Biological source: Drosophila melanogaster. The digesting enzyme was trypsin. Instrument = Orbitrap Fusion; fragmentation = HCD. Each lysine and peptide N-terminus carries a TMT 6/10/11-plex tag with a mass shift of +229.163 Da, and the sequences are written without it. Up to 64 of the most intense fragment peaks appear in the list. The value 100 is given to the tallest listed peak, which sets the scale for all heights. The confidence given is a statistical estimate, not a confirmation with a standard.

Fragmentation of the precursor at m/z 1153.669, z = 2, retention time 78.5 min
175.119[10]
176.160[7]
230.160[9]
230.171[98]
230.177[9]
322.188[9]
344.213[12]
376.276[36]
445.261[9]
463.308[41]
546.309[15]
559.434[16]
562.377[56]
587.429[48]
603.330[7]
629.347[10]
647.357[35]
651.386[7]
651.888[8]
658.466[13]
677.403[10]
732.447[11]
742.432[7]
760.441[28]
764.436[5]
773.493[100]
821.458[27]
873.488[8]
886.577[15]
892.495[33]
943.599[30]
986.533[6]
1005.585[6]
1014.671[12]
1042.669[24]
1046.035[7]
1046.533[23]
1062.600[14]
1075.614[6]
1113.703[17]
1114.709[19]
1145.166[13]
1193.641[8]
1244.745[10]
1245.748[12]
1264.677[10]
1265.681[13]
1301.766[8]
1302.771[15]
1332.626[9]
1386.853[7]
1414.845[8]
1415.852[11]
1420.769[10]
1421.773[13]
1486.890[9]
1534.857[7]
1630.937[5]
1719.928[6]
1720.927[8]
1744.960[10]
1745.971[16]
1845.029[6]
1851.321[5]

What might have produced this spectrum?
KADIGVAMGIAGSDVSK
Reliability: almost certain
Other candidates: none

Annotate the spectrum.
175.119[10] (n/a)
176.160[7] (n/a)
230.160[9] (n/a)
230.171[98] (tag ion)
230.177[9] (n/a)
322.188[9] (n/a)
344.213[12] (n/a)
376.276[36] (y1)
445.261[9] (n/a)
463.308[41] (y2)
546.309[15] (n/a)
559.434[16] (a1)
562.377[56] (y3)
587.429[48] (b1)
603.330[7] (n/a)
629.347[10] (n/a)
647.357[35] (n/a)
651.386[7] (b9++)
651.888[8] (b9++ iso1)
658.466[13] (b2)
677.403[10] (y4)
732.447[11] (n/a)
742.432[7] (n/a)
760.441[28] (n/a)
764.436[5] (y5)
773.493[100] (b3)
821.458[27] (y6)
873.488[8] (n/a)
886.577[15] (b4)
892.495[33] (y7)
943.599[30] (b5)
986.533[6] (n/a)
1005.585[6] (y8)
1014.671[12] (a6)
1042.669[24] (b6)
1046.035[7] (n/a)
1046.533[23] (n/a)
1062.600[14] (y9)
1075.614[6] (n/a)
1113.703[17] (b7)
1114.709[19] (b7 iso1)
1145.166[13] (precursor-NH3++)
1193.641[8] (y10)
1244.745[10] (b8)
1245.748[12] (b8 iso1)
1264.677[10] (y11)
1265.681[13] (y11 iso1)
1301.766[8] (b9)
1302.771[15] (n/a)
1332.626[9] (n/a)
1386.853[7] (a10)
1414.845[8] (b10)
1415.852[11] (b10 iso1)
1420.769[10] (y13)
1421.773[13] (y13 iso1)
1486.890[9] (n/a)
1534.857[7] (n/a)
1630.937[5] (n/a)
1719.928[6] (y16)
1720.927[8] (y16 iso1)
1744.960[10] (b14)
1745.971[16] (b14 iso1)
1845.029[6] (n/a)
1851.321[5] (n/a)

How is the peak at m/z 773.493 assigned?
m/z 773.493 is assigned as b3, that is, the first 3 residues (KAD), charge 1+.

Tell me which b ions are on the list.
b1, b2, b3, b4, b5, b6, b7, b8, b9, b10 and b14.

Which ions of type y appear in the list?
y1, y2, y3, y4, y5, y6, y7, y8, y9, y10, y11, y13 and y16.

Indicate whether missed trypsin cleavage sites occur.
Yes: after K1 (1 in all).